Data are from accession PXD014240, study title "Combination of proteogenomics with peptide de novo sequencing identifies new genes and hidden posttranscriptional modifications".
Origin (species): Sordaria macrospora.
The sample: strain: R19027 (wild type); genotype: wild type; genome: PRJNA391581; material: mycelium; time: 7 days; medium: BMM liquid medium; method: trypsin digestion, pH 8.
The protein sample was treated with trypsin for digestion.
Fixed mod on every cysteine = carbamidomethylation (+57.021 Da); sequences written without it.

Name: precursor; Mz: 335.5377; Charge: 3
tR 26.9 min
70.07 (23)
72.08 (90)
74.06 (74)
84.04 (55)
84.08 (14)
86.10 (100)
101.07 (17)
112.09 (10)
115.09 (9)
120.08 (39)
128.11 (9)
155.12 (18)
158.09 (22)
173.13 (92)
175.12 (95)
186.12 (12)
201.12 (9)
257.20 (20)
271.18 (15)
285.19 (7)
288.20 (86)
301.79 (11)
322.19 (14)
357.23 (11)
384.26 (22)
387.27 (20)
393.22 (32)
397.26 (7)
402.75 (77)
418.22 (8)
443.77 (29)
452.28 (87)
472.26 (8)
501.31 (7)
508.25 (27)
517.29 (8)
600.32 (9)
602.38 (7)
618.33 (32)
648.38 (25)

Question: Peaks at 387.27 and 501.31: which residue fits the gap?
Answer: That is a gap of 114.04, so it matches asparagine (N) (residue mass 114.04).

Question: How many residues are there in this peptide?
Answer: Residues: 8.

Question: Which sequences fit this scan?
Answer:
* TVRFNVLR, near certain, 99%

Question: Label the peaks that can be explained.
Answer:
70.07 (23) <n/a>
72.08 (90) <V immonium>
74.06 (74) <a1>
84.04 (55) <n/a>
84.08 (14) <n/a>
86.10 (100) <L/I immonium>
101.07 (17) <n/a>
112.09 (10) <R-NH3 immonium>
115.09 (9) <n/a>
120.08 (39) <F immonium>
128.11 (9) <n/a>
155.12 (18) <n/a>
158.09 (22) <y1-NH3>
173.13 (92) <a2>
175.12 (95) <y1>
186.12 (12) <n/a>
201.12 (9) <b2>
257.20 (20) <n/a>
271.18 (15) <y2-NH3>
285.19 (7) <n/a>
288.20 (86) <y2>
301.79 (11) <n/a>
322.19 (14) <n/a>
357.23 (11) <b3>
384.26 (22) <n/a>
387.27 (20) <y3>
393.22 (32) <n/a>
397.26 (7) <n/a>
402.75 (77) <y6^2+>
418.22 (8) <internal RFN>
443.77 (29) <y7-NH3^2+>
452.28 (87) <y7^2+>
472.26 (8) <n/a>
501.31 (7) <y4>
508.25 (27) <n/a>
517.29 (8) <internal VRFN>
600.32 (9) <b5-H2O>
602.38 (7) <n/a>
618.33 (32) <b5>
648.38 (25) <y5>
Apparently also in the isolation window: GKVVIDAFR [z=3] - 186.12 b2; 285.19 b3; 322.19 y2; 384.26 b4; 393.22 y3; 508.25 y4